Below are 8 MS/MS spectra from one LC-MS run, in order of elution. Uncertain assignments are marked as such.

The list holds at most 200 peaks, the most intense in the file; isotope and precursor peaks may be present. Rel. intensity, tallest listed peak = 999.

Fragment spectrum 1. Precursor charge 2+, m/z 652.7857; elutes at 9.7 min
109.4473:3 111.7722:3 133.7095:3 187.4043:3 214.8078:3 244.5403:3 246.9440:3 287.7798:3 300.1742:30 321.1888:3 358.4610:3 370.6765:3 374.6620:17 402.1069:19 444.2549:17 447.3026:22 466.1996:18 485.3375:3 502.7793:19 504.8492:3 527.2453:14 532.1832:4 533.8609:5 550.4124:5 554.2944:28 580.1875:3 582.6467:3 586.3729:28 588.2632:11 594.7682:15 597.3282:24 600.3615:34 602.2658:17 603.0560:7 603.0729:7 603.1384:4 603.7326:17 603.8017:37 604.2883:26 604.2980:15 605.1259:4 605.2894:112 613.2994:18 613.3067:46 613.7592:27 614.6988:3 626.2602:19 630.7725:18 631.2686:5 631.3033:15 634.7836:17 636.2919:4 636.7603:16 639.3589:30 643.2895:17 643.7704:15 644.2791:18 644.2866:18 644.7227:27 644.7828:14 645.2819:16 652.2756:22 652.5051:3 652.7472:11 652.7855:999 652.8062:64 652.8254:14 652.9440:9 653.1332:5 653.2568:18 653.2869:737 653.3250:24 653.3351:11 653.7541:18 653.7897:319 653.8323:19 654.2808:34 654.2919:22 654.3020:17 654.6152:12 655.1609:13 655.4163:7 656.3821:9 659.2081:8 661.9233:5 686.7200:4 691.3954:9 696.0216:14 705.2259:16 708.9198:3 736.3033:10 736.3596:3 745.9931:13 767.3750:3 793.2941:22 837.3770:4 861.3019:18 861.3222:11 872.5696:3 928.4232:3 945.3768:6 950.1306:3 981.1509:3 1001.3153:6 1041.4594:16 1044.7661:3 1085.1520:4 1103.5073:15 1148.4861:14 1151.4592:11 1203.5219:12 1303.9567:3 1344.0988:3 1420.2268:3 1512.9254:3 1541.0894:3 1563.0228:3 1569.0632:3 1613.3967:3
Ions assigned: 444.2549 y4, 600.3615 y5, 1203.5219 y10, 602.2658 y10^2+, 705.2259 b6, 861.3222 b7, 603.8017 precursor-H3PO4^2+, 644.2791 precursor-NH3^2+, 652.7855 precursor^2+, 604.2980 precursor-H3PO4^2+ 13C, 644.7828 precursor-NH3^2+ 13C, 645.2819 precursor-NH3^2+ 13C2
Proposed peptide: TTGY(ph)SDRPTAR
Probability: 85%
Alternatives: anything else [15%]
Explained intensity: 34%
Backbone bonds with an ion: 3 of 10
Protein match: ADP-ribosylation factor GTPase-activating protein 3 (ARFGAP3, Q9NP61)
Neutral mass: 1303.557 Da

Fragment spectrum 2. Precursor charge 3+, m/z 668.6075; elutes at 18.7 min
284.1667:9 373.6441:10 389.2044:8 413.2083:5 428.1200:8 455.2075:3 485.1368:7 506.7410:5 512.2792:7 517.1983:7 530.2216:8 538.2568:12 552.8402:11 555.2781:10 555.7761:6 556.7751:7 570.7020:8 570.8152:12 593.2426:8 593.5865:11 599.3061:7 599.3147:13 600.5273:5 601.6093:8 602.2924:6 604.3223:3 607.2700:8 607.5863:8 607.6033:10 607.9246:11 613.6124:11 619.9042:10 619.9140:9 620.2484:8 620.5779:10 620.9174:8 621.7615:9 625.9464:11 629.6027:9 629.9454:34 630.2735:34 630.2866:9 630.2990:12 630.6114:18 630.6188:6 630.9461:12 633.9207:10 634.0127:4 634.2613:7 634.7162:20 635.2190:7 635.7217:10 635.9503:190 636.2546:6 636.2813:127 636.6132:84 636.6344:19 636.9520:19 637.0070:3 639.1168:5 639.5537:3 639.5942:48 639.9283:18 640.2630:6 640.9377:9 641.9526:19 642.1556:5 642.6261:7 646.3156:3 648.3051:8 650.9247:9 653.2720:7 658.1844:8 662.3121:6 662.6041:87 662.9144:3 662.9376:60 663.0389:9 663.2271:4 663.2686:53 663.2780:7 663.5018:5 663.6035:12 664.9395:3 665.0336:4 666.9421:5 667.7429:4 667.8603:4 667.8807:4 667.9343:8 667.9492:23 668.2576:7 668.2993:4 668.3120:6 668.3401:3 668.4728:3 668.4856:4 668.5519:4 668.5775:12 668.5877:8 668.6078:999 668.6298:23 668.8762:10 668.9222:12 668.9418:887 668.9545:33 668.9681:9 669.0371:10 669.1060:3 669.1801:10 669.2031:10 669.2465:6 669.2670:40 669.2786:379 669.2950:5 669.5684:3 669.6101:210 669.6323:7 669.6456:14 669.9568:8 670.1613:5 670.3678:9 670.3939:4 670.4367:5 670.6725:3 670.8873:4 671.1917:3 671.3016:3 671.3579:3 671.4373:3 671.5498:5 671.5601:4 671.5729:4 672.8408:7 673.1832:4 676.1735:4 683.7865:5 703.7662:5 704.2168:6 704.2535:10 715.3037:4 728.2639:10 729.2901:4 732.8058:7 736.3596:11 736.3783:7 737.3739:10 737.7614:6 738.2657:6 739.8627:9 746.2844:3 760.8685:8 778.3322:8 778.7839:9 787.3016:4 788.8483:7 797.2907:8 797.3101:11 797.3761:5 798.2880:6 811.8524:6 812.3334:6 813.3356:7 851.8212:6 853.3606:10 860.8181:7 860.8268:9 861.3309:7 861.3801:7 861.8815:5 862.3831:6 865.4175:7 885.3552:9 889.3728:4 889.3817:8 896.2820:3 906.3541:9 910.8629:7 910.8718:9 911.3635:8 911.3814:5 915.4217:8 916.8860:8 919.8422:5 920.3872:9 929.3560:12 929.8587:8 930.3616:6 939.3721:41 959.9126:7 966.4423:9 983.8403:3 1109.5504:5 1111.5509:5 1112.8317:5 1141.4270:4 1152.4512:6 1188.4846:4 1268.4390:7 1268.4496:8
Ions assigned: 284.1667 y2, 413.2083 y3, 512.2792 y4, 599.3147 y5, 736.3783 y6, 865.4175 y7, 506.7410 y8^2+, 1109.5504 y9, 555.2781 y9^2+, 788.8483 y13^2+, 428.1200 b3, 485.1368 b4, 728.2639 b6, 1268.4390 b10, 634.7162 b10^2+, 860.8268 b14^2+, 929.3560 b15^2+, 739.8627 y13-H3PO4^2+, 861.3801 y14-H2O^2+, 630.2990 b6-H3PO4, 797.2907 b7-H3PO4, 737.7614 b12-H2O^2+, 787.3016 b13-H2O^2+, 851.8212 b14-H2O^2+, 635.9503 precursor-H3PO4^3+, 662.6041 precursor-H2O^3+, 668.6078 precursor^3+, 555.7761 y9^2+ 13C, 635.2190 b10^2+ 13C, 635.7217 b10^2+ 13C2, 636.2813 precursor-H3PO4^3+ 13C, 636.6132 precursor-H3PO4^3+ 13C2, 636.9520 precursor-H3PO4^3+ 13C3, 662.9376 precursor-H2O^3+ 13C, 663.2686 precursor-H2O^3+ 13C2, 663.6035 precursor-H2O^3+ 13C3, 738.2657 b12-H2O^2+ 13C, 798.2880 b7-H3PO4 13C, 861.3309 b14^2+ 13C, 861.8815 y14-H2O^2+ 13C, 862.3831 y14-H2O^2+ 13C2, 929.8587 b15^2+ 13C, 930.3616 b15^2+ 13C2
Proposed peptide: S(ph)PYGSRS(ph)PFEHSVEHK
Probability: 70%
Alternatives: SPY(ph)GSRS(ph)PFEHSVEHK [20%]
Localization is not certain.
Protein match: Chromodomain-helicase-DNA-binding protein 1 (CHD1, O14646)
Neutral mass: 2002.801 Da

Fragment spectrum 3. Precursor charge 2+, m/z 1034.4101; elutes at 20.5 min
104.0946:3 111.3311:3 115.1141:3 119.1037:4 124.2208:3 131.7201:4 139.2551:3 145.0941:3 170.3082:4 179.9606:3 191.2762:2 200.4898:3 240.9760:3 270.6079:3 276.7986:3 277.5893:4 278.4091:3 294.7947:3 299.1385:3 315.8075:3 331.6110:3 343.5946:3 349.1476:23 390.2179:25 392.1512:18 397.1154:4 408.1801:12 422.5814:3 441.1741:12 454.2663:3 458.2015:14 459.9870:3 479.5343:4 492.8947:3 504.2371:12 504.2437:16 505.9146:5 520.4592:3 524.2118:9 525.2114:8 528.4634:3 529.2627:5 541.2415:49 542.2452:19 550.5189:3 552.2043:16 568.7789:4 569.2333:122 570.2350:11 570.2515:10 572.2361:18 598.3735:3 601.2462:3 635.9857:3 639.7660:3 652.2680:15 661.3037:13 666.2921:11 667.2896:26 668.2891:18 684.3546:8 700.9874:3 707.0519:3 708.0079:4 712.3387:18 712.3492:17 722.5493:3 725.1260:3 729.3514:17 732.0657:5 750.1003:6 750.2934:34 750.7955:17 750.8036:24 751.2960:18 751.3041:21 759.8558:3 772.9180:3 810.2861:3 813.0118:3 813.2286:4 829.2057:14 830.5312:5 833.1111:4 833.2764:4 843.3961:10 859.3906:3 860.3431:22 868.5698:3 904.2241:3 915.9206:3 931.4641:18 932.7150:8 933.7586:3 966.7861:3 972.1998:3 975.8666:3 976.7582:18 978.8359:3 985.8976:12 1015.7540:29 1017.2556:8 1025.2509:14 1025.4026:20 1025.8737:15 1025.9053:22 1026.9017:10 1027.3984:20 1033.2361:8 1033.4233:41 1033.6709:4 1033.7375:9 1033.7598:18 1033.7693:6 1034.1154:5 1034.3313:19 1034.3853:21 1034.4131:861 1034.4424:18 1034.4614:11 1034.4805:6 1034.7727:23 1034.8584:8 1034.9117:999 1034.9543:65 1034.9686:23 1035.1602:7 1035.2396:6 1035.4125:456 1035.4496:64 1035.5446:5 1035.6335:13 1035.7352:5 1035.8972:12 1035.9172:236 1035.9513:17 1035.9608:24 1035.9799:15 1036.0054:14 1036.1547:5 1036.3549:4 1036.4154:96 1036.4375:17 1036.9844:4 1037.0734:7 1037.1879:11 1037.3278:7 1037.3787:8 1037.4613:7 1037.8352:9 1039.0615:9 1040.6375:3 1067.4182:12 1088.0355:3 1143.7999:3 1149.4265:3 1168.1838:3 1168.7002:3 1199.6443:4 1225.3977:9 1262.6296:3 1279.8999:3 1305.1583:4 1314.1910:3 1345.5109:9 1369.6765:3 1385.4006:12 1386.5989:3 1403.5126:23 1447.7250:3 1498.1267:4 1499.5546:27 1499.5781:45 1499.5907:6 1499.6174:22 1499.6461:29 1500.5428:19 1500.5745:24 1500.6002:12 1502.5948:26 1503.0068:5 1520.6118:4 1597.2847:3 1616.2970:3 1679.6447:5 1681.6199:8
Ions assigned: 504.2437 y6, 729.3514 y8, 843.3961 y10, 1345.5109 y14, 1499.5781 y16, 750.2934 y16^2+, 860.3431 y18^2+, 349.1476 b3, 569.2333 b5, 666.2921 b6, 1225.3977 b11, 712.3387 y8-NH3, 552.2043 b5-NH3, 541.2415 a5, 1025.4026 precursor-H2O^2+, 1025.8737 precursor-NH3^2+, 1034.4131 precursor^2+, 542.2452 a5 13C, 570.2350 b5 13C, 750.7955 y16^2+ 13C, 751.2960 y16^2+ 13C2, 751.3041 y16^2+ 13C2, 1025.9053 precursor-H2O^2+ 13C
Proposed peptide: GYQGYPGGDY(ph)SGGPQDGGAGK
Probability: 85%
Alternatives: GYQGYPGGDYS(ph)GGPQDGGAGK [5%]
Localization is not certain.
Explained intensity: 30%
Backbone bonds with an ion: 7 of 20
Protein match: AT-rich interactive domain-containing protein 1A (ARID1A, O14497)
Neutral mass: 2066.806 Da

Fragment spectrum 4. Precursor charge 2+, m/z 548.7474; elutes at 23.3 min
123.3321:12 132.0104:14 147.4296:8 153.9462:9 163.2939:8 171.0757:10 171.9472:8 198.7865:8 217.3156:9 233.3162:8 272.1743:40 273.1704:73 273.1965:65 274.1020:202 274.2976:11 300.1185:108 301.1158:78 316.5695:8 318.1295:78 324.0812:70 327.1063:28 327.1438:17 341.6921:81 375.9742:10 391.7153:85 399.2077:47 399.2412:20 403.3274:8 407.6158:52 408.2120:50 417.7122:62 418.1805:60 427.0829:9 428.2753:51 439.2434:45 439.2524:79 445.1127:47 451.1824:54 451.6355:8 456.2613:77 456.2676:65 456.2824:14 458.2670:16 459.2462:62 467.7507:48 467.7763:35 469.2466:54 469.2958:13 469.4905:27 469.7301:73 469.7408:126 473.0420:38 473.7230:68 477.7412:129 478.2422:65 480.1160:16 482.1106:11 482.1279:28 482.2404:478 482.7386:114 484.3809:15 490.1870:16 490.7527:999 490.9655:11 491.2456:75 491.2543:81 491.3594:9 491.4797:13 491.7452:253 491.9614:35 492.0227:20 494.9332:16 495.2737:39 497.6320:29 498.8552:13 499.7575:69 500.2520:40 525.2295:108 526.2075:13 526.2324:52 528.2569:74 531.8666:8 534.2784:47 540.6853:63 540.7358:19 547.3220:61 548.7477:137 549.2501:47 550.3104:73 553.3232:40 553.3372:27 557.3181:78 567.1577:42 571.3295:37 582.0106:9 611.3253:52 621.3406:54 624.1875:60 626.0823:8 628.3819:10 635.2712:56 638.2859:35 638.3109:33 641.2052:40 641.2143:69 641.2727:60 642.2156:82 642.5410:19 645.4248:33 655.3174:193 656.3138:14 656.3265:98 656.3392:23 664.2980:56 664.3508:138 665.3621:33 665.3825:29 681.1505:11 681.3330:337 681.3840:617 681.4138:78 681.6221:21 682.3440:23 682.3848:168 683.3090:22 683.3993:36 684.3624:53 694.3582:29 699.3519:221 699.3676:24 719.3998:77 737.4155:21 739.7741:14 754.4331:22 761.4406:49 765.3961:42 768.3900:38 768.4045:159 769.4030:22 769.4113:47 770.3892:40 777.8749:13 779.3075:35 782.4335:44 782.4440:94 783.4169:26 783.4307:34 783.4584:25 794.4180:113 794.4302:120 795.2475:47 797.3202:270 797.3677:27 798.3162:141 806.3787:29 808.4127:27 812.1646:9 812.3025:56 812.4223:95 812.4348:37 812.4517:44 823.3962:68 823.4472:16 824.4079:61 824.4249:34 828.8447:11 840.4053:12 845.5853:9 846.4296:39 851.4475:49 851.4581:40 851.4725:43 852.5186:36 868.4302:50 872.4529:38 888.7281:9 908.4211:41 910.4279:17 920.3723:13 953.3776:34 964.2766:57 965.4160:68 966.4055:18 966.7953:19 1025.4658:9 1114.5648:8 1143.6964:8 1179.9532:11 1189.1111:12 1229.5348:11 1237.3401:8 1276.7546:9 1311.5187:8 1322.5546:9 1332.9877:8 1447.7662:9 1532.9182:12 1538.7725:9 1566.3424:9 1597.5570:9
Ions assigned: 641.2143 y5, 797.3202 y6, 456.2676 b3, 553.3232 b4, 681.3840 b5, 782.4335 b6, 391.7153 b6^2+, 318.1295 y3-H3PO4, 624.1875 y5-NH3, 699.3519 y6-H3PO4, 779.3075 y6-H2O, 812.4223 y7-H3PO4, 439.2434 b3-NH3, 664.3508 b5-NH3, 765.3961 b6-NH3, 851.4475 b7-H3PO4, 272.1743 a2, 428.2753 a3, 754.4331 a6, 499.7575 precursor-H3PO4^2+, 548.7477 precursor^2+, 549.2501 precursor^2+ 13C, 783.4307 b6 13C, 798.3162 y6 13C
Proposed peptide: WIRPQTS(ph)E
Probability: 99%
Explained intensity: 22%
Backbone bonds with an ion: 5 of 7
Protein match: Zinc finger CCCH domain-containing protein 14 (ZC3H14, Q6PJT7)
Neutral mass: 1095.480 Da

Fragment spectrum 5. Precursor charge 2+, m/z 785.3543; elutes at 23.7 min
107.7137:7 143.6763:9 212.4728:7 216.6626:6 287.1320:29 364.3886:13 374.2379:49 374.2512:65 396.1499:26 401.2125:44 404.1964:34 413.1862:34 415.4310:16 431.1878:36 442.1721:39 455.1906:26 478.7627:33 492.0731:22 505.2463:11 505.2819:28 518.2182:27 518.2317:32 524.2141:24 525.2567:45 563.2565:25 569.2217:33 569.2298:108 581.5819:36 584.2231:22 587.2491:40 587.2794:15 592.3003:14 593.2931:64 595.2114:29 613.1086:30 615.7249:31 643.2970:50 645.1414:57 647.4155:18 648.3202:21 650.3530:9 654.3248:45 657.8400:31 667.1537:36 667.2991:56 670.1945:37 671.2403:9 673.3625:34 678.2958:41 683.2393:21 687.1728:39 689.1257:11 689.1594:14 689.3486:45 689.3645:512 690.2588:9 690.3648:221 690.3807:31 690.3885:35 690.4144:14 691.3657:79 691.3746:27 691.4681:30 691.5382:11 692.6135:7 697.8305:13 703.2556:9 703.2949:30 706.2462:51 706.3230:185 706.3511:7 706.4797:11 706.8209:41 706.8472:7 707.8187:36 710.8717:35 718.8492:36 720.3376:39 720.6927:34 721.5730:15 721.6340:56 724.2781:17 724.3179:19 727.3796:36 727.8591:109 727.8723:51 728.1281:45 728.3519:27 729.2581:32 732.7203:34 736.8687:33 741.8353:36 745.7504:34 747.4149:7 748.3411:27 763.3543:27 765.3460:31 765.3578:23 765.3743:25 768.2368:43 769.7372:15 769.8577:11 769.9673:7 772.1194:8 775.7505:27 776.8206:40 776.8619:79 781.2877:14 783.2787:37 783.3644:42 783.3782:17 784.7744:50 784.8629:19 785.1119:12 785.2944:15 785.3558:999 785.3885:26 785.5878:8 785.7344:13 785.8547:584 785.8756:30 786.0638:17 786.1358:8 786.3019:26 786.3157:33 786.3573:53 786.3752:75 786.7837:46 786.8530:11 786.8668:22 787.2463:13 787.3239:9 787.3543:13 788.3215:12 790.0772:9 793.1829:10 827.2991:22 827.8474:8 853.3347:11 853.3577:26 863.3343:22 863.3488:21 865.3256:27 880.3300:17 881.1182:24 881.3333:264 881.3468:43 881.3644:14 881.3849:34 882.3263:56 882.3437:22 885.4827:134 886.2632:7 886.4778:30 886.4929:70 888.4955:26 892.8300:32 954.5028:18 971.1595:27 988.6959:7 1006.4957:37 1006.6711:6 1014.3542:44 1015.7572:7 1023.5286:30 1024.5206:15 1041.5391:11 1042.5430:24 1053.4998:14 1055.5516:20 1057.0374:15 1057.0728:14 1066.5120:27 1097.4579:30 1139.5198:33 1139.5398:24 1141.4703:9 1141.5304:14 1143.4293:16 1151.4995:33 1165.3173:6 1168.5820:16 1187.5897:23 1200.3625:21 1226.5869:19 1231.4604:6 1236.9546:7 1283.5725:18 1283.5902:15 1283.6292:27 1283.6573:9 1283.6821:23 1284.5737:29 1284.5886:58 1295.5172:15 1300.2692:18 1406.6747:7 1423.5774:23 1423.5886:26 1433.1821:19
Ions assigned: 374.2379 y3, 505.2819 y4, 592.3003 y5, 689.3645 y6, 885.4827 y8, 1139.5198 y10, 1283.5725 y12, 706.3230 y13^2+, 741.8353 y14^2+, 287.1320 b3, 431.1878 b5, 518.2182 b6, 881.3333 b9, 1295.5172 b13, 1423.5886 b14, 954.5028 y9-H3PO4, 518.2317 y9-NH3^2+, 1041.5391 y10-H3PO4, 593.2931 y12-H3PO4^2+, 587.2491 b7-H3PO4, 783.3644 b9-H3PO4, 863.3343 b9-H2O, 785.3558 precursor^2+, 690.3648 y6 13C, 706.8209 y13^2+ 13C, 886.4929 y8 13C
Proposed peptide: SAQGSSS(ph)PVPSMVQK
Probability: 85%
Alternatives: SAQGSS(ph)SPVPSMVQK [10%]
Localization is not certain.
Explained intensity: 37%
Backbone bonds with an ion: 12 of 14
Protein match: Nuclear pore complex protein Nup214 (NUP214, P35658)
Neutral mass: 1568.694 Da

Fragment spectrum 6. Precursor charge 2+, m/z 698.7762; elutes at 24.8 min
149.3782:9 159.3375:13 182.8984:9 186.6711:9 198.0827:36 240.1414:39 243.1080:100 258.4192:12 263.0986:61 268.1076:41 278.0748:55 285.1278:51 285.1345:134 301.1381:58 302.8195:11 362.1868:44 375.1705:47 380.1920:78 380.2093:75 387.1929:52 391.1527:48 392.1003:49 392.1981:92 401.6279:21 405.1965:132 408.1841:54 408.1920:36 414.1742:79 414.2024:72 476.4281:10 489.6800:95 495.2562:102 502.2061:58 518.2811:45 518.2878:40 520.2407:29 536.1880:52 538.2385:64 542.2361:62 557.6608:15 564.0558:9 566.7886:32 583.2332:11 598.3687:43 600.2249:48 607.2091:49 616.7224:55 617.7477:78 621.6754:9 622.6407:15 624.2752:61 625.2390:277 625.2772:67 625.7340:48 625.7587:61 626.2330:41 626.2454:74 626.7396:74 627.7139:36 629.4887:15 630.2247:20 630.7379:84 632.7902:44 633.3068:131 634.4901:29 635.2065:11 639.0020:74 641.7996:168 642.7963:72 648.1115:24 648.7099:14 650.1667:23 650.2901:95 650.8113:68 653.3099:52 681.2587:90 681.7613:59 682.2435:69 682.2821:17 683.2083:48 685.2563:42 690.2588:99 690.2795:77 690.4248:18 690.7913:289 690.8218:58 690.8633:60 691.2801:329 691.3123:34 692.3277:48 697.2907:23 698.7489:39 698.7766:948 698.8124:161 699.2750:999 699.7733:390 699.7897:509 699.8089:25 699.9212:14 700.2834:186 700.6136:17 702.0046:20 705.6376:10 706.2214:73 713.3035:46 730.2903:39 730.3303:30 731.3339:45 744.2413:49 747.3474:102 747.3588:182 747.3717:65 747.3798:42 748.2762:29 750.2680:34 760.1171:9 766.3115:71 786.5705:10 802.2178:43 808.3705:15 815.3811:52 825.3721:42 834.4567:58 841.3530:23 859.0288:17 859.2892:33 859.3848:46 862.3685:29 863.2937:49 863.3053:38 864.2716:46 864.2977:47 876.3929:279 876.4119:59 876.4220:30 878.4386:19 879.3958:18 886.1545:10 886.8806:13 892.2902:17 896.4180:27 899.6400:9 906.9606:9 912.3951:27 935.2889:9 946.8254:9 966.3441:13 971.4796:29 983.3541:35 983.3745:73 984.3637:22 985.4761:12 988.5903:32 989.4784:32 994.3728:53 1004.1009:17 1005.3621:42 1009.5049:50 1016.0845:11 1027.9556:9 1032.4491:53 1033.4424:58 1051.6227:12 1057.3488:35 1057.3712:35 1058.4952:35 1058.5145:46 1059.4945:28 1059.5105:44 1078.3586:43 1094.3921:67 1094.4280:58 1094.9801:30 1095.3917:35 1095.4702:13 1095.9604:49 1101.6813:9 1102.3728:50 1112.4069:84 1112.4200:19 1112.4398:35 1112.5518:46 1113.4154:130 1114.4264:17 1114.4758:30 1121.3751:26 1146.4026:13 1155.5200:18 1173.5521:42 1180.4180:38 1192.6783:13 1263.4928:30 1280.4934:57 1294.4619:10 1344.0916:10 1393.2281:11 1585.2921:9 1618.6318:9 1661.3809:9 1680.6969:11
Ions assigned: 392.1981 y3, 653.3099 y5, 983.3745 y7, 1112.4069 y8, 625.2390 y9^2+, 285.1345 b2, 414.1742 b3, 744.2413 b5, 1005.3621 b7, 375.1705 y3-NH3, 966.3441 y7-NH3, 1094.3921 y8-H2O, 1102.3728 b8-NH3, 616.7224 b9-H2O^2+, 690.2588 precursor-NH3^2+, 698.7766 precursor^2+, 699.2750 precursor^2+ 13C, 699.7733 precursor^2+ 13C2, 1095.3917 y8-H2O 13C
Proposed peptide: FHESY(ph)NFNMK
Probability: 99%
Explained intensity: 29%
Backbone bonds with an ion: 5 of 9
Protein match: Histone acetyltransferase KAT7 (KAT7, O95251)
Neutral mass: 1395.538 Da

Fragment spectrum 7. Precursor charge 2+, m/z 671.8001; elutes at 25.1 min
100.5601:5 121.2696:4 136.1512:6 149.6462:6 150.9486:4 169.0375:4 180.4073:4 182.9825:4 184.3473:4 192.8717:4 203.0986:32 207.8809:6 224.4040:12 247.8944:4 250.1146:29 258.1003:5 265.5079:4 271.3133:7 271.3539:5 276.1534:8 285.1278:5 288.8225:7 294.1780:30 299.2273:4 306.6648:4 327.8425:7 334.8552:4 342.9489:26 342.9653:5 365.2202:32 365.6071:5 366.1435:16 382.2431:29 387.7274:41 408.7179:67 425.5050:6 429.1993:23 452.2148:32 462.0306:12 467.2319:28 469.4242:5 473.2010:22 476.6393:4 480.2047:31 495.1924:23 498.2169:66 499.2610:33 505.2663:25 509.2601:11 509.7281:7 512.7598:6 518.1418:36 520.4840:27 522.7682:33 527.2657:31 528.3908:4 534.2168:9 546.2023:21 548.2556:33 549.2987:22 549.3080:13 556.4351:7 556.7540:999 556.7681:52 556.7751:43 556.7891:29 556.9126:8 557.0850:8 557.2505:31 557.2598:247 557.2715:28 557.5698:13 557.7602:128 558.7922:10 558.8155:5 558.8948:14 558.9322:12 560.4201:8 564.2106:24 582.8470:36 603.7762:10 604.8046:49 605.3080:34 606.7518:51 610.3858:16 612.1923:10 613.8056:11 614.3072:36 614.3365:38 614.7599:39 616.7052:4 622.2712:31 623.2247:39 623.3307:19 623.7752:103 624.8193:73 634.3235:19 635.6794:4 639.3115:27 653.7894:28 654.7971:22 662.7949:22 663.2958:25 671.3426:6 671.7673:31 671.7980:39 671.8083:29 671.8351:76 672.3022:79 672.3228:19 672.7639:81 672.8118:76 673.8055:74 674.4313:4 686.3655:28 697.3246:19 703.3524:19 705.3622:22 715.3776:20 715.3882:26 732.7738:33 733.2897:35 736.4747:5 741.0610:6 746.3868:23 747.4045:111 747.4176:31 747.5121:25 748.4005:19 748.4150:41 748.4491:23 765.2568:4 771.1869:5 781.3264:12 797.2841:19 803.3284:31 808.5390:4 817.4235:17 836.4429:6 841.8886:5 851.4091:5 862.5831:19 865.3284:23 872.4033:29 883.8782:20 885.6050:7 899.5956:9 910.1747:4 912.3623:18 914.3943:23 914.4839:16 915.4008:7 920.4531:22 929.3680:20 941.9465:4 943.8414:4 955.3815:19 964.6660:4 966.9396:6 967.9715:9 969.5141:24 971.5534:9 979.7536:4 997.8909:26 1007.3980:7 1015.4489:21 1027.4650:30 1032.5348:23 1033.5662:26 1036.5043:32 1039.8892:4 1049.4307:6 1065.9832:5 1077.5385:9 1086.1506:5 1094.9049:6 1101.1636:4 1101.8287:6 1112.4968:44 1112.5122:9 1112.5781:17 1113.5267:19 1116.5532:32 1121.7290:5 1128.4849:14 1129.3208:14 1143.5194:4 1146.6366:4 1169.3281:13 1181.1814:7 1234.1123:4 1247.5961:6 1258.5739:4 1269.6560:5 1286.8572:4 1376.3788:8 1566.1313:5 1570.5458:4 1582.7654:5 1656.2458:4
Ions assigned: 294.1780 y2, 365.2202 y3, 549.2987 y5, 747.4045 y7, 914.3943 y8, 1015.4489 y9, 1112.4968 y10, 556.7540 y10^2+, 429.1993 b4, 1049.4307 b10, 408.7179 y8-H3PO4^2+, 498.2169 b5-H3PO4, 203.0986 a2, 662.7949 precursor-H2O^2+, 663.2958 precursor-NH3^2+, 671.7980 precursor^2+, 915.4008 y8 13C
Proposed peptide: TEPTS(ph)PTPSAFK
Probability: 99%
Explained intensity: 30%
Backbone bonds with an ion: 7 of 11
Protein match: Proline and serine-rich protein 1 (PROSER1, Q86XN7)
Neutral mass: 1341.586 Da

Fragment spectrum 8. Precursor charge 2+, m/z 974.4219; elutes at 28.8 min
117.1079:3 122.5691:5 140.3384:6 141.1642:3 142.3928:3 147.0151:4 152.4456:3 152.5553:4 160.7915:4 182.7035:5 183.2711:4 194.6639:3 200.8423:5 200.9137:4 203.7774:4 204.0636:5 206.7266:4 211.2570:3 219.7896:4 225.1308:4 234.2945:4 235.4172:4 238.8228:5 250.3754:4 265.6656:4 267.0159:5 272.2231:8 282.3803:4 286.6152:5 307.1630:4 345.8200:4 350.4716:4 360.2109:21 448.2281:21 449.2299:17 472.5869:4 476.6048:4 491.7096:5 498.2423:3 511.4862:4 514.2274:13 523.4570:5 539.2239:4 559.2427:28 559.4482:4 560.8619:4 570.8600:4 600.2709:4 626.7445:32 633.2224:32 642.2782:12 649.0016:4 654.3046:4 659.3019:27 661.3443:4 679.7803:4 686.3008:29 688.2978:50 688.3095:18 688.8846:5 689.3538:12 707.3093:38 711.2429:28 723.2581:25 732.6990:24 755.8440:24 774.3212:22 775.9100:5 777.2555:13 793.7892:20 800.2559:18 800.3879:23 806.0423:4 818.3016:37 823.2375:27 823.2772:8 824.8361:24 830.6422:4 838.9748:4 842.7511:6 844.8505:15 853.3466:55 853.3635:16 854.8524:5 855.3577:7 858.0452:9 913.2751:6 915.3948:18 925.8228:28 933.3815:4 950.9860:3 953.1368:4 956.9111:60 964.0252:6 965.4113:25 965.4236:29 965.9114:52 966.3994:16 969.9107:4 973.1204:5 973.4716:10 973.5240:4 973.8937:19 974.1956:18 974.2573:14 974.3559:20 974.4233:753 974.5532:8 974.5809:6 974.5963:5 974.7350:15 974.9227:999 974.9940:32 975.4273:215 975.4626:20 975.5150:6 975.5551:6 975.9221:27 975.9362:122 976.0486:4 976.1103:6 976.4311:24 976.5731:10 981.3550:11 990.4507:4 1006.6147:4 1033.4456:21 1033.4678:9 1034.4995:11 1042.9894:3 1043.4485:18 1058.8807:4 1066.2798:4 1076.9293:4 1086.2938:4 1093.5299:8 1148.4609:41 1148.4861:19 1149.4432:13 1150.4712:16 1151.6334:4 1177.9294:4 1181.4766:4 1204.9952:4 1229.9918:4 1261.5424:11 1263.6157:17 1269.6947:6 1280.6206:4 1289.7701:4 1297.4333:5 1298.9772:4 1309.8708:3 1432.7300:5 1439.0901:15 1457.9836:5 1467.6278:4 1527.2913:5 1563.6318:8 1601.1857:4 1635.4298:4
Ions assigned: 689.3538 y7, 1033.4456 y9, 1148.4609 y10, 1261.5424 y11, 824.8361 y15^2+, 853.3635 y16^2+, 559.2427 b6, 800.3879 b8, 915.3948 b9, 686.3008 y12-H2O^2+, 844.8505 y16-NH3^2+, 965.4113 precursor-H2O^2+, 965.9114 precursor-NH3^2+, 974.4233 precursor^2+
Proposed peptide: IEGSGDQIDTY(ph)ELSGGAR
Probability: 90%
Explained intensity: 27%
Backbone bonds with an ion: 7 of 17
Protein match: Dynamin-1 (DNM1, Q05193)
Neutral mass: 1946.829 Da

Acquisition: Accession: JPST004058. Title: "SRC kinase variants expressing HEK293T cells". The sample derives from Homo sapiens. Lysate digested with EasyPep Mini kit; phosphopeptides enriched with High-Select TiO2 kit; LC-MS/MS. Sample details: strain: HEK293T; material: cell lysate; extract: TiO2 phosphopeptide enrichment. Protease for the digest: trypsin.